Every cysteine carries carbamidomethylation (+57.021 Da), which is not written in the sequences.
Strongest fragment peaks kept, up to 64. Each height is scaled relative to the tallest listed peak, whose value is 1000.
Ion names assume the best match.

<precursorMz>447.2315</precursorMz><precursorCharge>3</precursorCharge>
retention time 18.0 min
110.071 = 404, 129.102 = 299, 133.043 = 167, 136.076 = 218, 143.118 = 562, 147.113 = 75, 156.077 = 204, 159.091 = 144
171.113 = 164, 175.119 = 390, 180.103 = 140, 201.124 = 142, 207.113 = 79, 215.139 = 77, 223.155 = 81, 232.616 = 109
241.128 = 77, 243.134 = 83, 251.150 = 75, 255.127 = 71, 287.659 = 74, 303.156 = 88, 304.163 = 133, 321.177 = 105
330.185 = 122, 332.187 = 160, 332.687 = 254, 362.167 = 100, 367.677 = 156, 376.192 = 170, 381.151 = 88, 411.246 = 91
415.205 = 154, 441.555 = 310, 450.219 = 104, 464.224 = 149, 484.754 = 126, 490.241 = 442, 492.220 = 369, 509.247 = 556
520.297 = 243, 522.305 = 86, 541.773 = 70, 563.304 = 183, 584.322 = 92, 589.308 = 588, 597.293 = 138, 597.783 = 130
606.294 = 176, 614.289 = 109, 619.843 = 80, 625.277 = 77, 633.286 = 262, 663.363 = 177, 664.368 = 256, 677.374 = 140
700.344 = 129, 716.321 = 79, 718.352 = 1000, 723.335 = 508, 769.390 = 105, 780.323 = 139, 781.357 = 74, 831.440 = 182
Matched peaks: [(175.119, "y1+ +R"), (304.163, "y2+ +E"), (490.241, "y3+ +W"), (589.308, "y4+ +V"), (718.352, "y5+ +E"), (831.440, "y6+ +I"), (484.754, "y7++ +H"), (541.773, "y8++ +N"), (606.294, "y9++ +E"), (509.247, "b4+"), (255.127, "b4++"), (376.192, "b6++ +IE"), (700.344, "y5-H2O+"), (597.293, "y9-H2O++"), (597.783, "y9-NH3++"), (492.220, "b4-NH3+"), (303.156, "b5-NH3++"), (367.677, "b6-NH3++"), (441.555, "precursor-NH3+++"), (215.139, "int IE-CO"), (223.155, "int HI-CO"), (243.134, "int IE"), (251.150, "int HI"), (381.151, "int ENH"), (110.071, "immonium H"), (159.091, "immonium W")]
Call: KENHIEVWER
Certainty: very high
Molecular formula: C59H90N18O18 | Calculated monoisotopic mass: 1338.6680 Da | Mass error: +3.4 ppm | Share of listed intensity explained: 50% | Source protein: Alpha-galactosidase A (Gla, P51569) | Protein positions: 333-342 | Measured neutral mass: 1338.673 Da

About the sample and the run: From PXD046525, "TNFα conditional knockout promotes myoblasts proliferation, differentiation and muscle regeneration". Material from Mus musculus was analysed. Recorded for this sample: material: primary myoblasts; genotype: floxed control (Tnf flox); time: 2 days differentiation; extract: cytoplasmic protein fraction. Proteolytic enzyme: trypsin. Note that the data were acquired on Orbitrap Exploris 480 with HCD fragmentation.